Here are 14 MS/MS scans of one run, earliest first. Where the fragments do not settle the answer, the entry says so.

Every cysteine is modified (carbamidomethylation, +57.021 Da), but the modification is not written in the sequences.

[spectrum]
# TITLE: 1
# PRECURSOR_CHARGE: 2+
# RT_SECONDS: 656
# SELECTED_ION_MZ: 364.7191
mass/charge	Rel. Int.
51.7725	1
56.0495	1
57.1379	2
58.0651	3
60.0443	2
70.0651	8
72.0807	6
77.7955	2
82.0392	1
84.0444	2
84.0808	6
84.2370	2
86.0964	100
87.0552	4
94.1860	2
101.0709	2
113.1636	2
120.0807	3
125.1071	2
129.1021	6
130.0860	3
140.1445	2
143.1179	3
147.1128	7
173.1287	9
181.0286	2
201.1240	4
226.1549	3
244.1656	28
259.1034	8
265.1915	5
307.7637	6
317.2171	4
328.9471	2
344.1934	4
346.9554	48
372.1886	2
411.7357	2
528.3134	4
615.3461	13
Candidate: LSGNIPK
Chance of being right: 85%
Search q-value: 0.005
Peak assignments: 60.0443 S immonium, 70.0651 P immonium, 84.0808 K-NH3 immonium, 86.0964 L/I immonium, 87.0552 N immonium, 129.1021 y1-H2O+, 130.0860 y1-NH3+, 147.1128 y1+, 173.1287 a2+, 201.1240 b2+, 226.1549 y2-H2O+, 244.1656 y2+, 259.1034 internal SGN, 344.1934 a4+, 372.1886 b4+, 528.3134 y5+, 615.3461 y6+

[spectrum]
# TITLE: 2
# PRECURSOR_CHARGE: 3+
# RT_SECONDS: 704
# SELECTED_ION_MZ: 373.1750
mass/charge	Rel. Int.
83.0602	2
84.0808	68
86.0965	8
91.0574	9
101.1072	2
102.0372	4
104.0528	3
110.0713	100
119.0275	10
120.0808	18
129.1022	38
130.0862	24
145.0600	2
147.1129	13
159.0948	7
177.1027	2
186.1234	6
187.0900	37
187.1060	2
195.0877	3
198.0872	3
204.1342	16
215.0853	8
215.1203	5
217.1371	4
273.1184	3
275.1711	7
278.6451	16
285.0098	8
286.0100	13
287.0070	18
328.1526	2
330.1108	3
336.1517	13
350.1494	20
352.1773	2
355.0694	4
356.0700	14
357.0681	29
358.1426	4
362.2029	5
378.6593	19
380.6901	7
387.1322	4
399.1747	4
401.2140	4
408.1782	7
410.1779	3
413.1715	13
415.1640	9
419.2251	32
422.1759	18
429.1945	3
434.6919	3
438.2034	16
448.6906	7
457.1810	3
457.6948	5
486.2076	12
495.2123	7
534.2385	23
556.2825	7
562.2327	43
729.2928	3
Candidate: no peptide assigned

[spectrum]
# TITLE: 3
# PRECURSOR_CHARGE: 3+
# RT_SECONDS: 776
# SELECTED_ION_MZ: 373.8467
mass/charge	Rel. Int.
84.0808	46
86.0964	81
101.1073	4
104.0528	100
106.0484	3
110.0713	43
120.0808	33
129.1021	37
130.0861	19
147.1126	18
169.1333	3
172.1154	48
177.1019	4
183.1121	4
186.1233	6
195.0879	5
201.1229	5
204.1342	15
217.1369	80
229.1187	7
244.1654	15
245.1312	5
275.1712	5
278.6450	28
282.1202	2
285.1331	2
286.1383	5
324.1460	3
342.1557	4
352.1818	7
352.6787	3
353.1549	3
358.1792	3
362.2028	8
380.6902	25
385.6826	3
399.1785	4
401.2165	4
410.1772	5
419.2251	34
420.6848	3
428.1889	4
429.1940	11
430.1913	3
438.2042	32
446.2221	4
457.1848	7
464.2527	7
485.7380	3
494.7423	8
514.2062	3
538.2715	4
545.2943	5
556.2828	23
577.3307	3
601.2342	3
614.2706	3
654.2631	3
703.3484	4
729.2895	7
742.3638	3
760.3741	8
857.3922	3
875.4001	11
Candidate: unassigned
A peptide near this m/z would explain some peaks: M(ox)VIGFHGSAGK [z=3] - 147.1126 y1+, 204.1342 y2+, 275.1712 y3+, 362.2028 y4+, 419.2251 y5+, 556.2828 y6+, 703.3484 y7+, 760.3741 y8+

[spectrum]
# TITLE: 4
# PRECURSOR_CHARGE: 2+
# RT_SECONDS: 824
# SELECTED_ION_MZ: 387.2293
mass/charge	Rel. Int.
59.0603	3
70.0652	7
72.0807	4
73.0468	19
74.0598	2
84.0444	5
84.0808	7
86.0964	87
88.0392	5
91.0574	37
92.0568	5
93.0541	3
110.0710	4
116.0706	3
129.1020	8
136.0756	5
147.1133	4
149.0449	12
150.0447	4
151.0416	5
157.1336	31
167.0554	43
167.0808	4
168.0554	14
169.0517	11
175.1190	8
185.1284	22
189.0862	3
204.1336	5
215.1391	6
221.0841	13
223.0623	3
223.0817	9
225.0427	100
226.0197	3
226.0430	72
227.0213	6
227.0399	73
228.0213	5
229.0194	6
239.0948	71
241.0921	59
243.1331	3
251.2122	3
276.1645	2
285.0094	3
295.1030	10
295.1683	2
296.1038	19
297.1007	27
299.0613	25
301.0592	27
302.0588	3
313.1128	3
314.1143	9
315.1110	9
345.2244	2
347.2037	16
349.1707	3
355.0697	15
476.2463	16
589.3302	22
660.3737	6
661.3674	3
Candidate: LALEATR
Chance of being right: 85%
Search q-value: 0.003
Peak assignments: 74.0598 T immonium, 84.0444 E-H2O immonium, 86.0964 L/I immonium, 157.1336 a2+, 175.1190 y1+, 185.1284 b2+, 276.1645 y2+, 295.1683 y5++, 347.2037 y3+, 476.2463 y4+, 589.3302 y5+, 660.3737 y6+

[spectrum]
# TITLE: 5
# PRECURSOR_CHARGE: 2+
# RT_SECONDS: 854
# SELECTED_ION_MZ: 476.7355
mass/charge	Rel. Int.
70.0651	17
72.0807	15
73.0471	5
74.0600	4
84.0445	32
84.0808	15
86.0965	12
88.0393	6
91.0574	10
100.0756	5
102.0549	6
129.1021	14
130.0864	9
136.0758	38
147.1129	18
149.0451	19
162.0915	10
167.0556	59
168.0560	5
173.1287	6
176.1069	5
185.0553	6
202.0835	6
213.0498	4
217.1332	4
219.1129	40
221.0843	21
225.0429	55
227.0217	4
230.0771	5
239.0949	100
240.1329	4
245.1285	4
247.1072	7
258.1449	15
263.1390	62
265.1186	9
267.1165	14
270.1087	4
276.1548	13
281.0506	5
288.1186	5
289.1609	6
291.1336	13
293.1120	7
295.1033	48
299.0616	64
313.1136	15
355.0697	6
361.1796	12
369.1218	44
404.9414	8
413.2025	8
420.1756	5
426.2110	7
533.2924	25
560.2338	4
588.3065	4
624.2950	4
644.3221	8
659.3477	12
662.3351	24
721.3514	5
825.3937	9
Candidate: ASSSSSAVEK
Chance of being right: 30%
Peak assignments: 72.0807 V immonium, 84.0445 E-H2O immonium, 84.0808 K-NH3 immonium, 102.0549 E immonium, 129.1021 y1-H2O+, 130.0864 y1-NH3+, 147.1129 y1+, 258.1449 y2-H2O+, 276.1548 y2+, 420.1756 b5+, 533.2924 y5+, 560.2338 b7-H2O+

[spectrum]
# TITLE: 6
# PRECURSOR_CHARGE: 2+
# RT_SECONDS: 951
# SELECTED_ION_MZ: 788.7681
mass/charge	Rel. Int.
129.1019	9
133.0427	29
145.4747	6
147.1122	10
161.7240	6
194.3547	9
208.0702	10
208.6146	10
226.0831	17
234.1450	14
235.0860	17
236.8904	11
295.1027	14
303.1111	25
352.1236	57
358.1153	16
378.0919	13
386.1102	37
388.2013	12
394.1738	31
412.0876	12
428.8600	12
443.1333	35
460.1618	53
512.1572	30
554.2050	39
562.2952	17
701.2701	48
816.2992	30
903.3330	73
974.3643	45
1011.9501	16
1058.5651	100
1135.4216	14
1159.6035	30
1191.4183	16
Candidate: no reliable match

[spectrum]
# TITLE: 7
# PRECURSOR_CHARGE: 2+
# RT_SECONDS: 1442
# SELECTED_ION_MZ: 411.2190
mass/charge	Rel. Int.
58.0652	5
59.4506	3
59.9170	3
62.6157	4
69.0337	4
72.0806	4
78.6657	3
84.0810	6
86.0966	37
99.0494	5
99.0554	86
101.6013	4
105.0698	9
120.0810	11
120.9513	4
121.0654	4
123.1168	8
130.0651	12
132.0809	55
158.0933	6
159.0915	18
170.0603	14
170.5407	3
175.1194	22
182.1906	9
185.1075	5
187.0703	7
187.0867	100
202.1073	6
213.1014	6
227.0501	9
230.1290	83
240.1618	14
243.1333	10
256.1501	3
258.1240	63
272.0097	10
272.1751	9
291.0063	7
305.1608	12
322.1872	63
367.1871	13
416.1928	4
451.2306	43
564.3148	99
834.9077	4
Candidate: none found

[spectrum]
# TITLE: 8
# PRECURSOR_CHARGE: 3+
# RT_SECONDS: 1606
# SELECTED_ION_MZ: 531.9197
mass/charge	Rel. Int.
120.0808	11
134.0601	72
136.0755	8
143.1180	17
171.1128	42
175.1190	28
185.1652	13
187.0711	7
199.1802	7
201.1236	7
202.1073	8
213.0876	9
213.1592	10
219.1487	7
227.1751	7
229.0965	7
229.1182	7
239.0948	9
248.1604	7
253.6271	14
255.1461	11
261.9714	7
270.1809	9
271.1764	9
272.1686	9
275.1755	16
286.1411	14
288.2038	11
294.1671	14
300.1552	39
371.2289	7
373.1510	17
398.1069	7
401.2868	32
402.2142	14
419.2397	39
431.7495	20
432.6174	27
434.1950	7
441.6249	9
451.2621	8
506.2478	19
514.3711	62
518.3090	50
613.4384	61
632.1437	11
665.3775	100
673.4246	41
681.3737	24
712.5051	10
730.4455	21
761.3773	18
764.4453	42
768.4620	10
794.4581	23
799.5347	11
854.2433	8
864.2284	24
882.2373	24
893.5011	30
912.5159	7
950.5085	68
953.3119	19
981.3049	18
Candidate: not identified

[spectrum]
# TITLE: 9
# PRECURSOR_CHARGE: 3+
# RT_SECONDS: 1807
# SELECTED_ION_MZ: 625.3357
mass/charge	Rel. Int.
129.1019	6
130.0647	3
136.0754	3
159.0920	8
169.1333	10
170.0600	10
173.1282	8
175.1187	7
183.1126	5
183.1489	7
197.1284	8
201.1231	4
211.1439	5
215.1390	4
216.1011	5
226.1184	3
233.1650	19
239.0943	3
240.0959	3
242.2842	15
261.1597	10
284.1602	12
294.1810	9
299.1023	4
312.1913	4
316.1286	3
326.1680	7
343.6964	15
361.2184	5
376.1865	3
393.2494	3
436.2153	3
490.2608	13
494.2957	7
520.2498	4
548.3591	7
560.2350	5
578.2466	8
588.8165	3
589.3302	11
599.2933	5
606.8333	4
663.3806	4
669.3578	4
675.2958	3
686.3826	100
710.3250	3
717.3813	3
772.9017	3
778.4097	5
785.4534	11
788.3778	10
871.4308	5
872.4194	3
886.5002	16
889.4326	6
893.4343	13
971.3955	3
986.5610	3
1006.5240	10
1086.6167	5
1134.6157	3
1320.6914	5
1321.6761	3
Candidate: KGVGWTVGDGESIKVWR
Chance of being right: 20%
Close rivals: EVTEVVKTVGDAWERR (prob. 20%)
The fragments do not clearly separate these candidates.
Peak assignments (first sequence): 159.0920 W immonium, 175.1187 y1+
Probably mixed in: WEQIADKLDDDLFIR [z=3] - 316.1286 b2+, 548.3591 y4+, 663.3806 y5+, 778.4097 y6+, 871.4308 b7+, 893.4343 y7+, 1006.5240 y8+, 1134.6157 y9+

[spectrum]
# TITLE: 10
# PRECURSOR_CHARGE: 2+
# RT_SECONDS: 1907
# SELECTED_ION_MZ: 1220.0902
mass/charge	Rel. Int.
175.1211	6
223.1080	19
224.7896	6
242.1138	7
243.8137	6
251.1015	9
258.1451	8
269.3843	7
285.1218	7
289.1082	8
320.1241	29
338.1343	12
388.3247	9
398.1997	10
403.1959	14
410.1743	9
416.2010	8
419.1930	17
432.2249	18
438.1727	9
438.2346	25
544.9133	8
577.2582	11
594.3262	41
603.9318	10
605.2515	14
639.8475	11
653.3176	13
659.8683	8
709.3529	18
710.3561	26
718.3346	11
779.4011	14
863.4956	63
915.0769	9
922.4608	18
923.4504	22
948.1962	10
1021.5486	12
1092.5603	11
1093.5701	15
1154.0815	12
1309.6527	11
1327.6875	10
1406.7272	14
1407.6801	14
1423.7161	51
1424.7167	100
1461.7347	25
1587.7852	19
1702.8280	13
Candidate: not identified

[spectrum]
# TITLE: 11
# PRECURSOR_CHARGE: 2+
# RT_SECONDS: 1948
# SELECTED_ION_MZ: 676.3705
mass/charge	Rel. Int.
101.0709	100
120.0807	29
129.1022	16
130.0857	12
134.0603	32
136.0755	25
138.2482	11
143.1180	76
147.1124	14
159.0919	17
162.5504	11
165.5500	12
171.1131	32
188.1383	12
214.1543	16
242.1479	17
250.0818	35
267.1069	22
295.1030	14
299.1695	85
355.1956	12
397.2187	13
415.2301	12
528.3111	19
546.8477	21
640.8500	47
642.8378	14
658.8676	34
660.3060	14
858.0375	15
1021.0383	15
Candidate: no confident match

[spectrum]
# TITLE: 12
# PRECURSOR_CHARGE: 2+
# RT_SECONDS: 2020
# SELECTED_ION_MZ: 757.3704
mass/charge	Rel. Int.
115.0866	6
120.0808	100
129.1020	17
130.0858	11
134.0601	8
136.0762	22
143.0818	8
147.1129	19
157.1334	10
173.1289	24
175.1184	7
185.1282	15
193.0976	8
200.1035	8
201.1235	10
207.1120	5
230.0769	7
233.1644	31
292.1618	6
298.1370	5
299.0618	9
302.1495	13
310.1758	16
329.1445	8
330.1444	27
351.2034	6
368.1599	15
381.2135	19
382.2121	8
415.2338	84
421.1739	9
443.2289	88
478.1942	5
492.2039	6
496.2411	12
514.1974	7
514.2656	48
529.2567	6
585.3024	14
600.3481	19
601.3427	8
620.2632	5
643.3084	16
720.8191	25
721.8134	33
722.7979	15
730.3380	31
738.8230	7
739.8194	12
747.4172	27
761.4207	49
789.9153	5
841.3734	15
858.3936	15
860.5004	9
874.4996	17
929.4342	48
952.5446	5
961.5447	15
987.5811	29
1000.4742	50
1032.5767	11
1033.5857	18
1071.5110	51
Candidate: (pyro)-QAFIAAAQSFDAYK
Chance of being right: 99%
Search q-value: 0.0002
Peak assignments: 115.0866 internal AA-CO, 120.0808 F immonium, 129.1020 y1-H2O+, 130.0858 y1-NH3+, 136.0762 Y immonium, 143.0818 internal AA, 147.1129 y1+, 157.1334 internal IA-CO, 185.1282 internal IA, 200.1035 internal AQ, 302.1495 a3+, 310.1758 y2+, 330.1444 b3+, 381.2135 y3+, 415.2338 a4+, 421.1739 internal SFDA, 443.2289 b4+, 478.1942 internal QSFD, 496.2411 y4+, 514.2656 b5+, 585.3024 b6+, 643.3084 y5+, 730.3380 y6+, 841.3734 y7-NH3+, 858.3936 y7+, 929.4342 y8+, 1000.4742 y9+, 1071.5110 y10+

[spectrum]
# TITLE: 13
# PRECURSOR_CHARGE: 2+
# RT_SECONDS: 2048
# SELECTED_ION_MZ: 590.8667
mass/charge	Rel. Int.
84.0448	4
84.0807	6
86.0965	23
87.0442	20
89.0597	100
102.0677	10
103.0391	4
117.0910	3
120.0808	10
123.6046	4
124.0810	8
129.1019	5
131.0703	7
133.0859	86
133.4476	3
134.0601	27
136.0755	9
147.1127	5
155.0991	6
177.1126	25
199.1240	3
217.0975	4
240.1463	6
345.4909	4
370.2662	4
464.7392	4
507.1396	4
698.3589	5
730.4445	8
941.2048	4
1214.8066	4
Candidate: unassigned

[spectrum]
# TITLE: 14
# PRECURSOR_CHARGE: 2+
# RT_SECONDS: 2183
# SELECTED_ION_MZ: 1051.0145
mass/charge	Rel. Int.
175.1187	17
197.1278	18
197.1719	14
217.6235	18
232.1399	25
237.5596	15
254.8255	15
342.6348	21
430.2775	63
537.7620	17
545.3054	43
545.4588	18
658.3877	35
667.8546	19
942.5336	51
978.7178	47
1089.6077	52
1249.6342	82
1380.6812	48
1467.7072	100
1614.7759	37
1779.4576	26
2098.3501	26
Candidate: ITANSFSMCFGNIIDVVGR
Chance of being right: 99%
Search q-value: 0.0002
Peak assignments: 175.1187 y1+, 197.1278 b2-H2O+, 232.1399 y2+, 430.2775 y4+, 545.3054 y5+, 658.3877 y6+, 942.5336 y9+, 1089.6077 y10+, 1249.6342 y11+, 1380.6812 y12+, 1467.7072 y13+, 1614.7759 y14+

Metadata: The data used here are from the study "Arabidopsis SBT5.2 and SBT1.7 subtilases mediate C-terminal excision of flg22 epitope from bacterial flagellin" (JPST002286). Sample conditions: organism: Arabidopsis thaliana; strain: Columbia; material: native 2D gel piece of submerged culture medium; genotype: wild type; medium: B5 liquid medium with 1% sucrose; extract: in-gel Lys-C/trypsin digest. Digest: trypsin. Instrument: Q Exactive, HCD.